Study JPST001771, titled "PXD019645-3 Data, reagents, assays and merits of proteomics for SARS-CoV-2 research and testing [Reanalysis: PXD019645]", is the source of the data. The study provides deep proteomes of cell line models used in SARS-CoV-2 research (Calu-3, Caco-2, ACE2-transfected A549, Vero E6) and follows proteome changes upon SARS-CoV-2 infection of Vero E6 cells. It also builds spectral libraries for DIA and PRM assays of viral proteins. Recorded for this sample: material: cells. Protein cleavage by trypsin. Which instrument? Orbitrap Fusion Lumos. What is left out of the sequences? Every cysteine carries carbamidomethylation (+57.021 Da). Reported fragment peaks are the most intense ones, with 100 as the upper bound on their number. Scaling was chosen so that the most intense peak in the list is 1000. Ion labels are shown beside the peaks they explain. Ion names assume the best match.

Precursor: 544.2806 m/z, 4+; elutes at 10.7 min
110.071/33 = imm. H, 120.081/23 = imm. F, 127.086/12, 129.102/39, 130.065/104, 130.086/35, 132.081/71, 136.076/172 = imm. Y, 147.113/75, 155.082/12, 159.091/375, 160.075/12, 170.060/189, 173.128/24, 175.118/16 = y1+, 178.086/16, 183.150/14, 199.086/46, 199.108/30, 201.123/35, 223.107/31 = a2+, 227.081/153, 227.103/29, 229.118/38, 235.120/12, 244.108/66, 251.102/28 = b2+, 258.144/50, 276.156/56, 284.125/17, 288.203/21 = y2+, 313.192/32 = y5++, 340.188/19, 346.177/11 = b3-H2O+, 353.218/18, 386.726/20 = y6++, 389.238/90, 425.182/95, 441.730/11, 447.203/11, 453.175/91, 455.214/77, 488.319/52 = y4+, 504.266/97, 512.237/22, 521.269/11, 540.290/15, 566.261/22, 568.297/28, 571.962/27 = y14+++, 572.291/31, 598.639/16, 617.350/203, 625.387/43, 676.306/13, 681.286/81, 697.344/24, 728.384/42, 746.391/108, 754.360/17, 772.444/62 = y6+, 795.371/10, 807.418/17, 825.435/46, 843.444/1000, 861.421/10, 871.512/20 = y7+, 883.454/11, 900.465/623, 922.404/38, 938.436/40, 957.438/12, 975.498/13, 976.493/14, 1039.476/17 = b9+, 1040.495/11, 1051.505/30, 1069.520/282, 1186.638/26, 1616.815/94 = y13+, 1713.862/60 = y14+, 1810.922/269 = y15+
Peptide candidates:
1) YSIPPHDTQYTVFHSLIR	near certain
Modified residues: none
Molecular formula: C101H148N26O28
Cleavages seen: 11 of 17
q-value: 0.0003
Observed mass: 2173.093 Da
Order not fixed by the main ion series: Y1-S2, H6-Q9, Y10-T11, S15-L16